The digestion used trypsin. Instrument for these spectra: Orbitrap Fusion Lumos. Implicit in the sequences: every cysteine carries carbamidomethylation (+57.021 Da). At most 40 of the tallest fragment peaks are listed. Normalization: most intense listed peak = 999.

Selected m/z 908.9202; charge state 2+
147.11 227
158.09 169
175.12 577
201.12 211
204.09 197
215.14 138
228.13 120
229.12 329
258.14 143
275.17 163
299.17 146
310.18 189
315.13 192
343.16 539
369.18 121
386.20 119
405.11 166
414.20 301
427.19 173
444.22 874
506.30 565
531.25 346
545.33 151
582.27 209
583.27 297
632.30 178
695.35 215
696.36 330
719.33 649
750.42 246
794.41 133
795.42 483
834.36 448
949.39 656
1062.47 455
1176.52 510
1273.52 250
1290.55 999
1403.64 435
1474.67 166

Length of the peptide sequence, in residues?
Length: 17 residues.

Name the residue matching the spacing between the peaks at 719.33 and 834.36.
The two peaks differ by 115.03; this matches aspartate (D), residue mass 115.03.

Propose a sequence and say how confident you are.
1) VENALNNLDDSTSPGDR	high, 99%

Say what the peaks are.
ion	m/z
y1	175.12
y4	444.22
y5	531.25
y6	632.30
y7	719.33
y8	834.36
y9	949.39
y10	1062.47
y11	1176.52
y12	1290.55
y13	1403.64
y14	1474.67
b2	229.12
b3	343.16
b4	414.20
y1-NH3	158.09
y4-NH3	427.19
y12-NH3	1273.52
a2	201.12
a4	386.20
int. LN	228.13
int. NAL	299.17
int. ENA	315.13

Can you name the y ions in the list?
y1, y4, y5, y6, y7, y8, y9, y10, y11, y12, y13 and y14.

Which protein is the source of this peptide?
LOW QUALITY PROTEIN: protein Shroom2 (SHROOM2, A0A6J2E6A0), residues 1544 to 1560.

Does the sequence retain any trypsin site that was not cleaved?
Missed cleavages: none.